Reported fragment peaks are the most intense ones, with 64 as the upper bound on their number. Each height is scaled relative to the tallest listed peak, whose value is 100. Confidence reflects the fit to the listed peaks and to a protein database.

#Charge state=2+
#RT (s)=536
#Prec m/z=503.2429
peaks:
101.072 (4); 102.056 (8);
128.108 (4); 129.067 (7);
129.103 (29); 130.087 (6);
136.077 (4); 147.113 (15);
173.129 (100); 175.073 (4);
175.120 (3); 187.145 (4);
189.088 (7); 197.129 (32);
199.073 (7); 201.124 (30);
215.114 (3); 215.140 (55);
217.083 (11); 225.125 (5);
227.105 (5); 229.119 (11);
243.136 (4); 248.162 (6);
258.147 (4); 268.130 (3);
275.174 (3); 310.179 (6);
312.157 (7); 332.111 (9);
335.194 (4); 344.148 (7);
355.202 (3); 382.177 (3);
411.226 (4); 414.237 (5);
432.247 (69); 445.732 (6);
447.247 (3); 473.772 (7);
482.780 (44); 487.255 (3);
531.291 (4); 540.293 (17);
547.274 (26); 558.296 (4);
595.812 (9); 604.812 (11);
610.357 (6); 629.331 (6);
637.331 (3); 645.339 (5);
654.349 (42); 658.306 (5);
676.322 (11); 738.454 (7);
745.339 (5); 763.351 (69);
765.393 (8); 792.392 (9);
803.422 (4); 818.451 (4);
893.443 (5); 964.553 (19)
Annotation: 147.113 (y1); 248.162 (y2); 335.194 (y3); 432.247 (y4); 547.274 (y5); 676.322 (y6); 763.351 (y7); 382.177 (y7(2+)); 243.136 (b2); 129.103 (y1-H2O); 130.087 (y1-NH3); 414.237 (y4-H2O); 658.306 (y6-H2O); 745.339 (y7-H2O); 225.125 (b2-H2O); 312.157 (b3-H2O); 102.056 (a1); 215.140 (a2); 332.111 (internal SED)
Possible sequences:
1) EISEDPSTK (prob. 99%)
Backbone bonds with an ion: 7 of 8
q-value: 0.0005
From protein: CoB--CoM heterodisulfide reductase iron-sulfur subunit A 2 (DEACI_0456, A0A8S0XUX4)
Position in protein: 316-324
Taxon: Acididesulfobacillus acetoxydans
Cleavage: one end was not made by the enzyme
Residues the ladder does not order: E1-I2

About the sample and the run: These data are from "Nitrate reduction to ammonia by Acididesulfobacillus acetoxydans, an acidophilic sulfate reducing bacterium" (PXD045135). The sample was obtained from Acididesulfobacillus acetoxydans. Experimental condition: strain: DSM 29876; material: cells; medium: anoxic basal medium with glycerol and yeast extract; time: mid-exponential phase; treatment: sulfate as electron acceptor (20 mM sulfate). The sample was digested using trypsin. Note that the data were acquired on Orbitrap Exploris 480 with HCD fragmentation.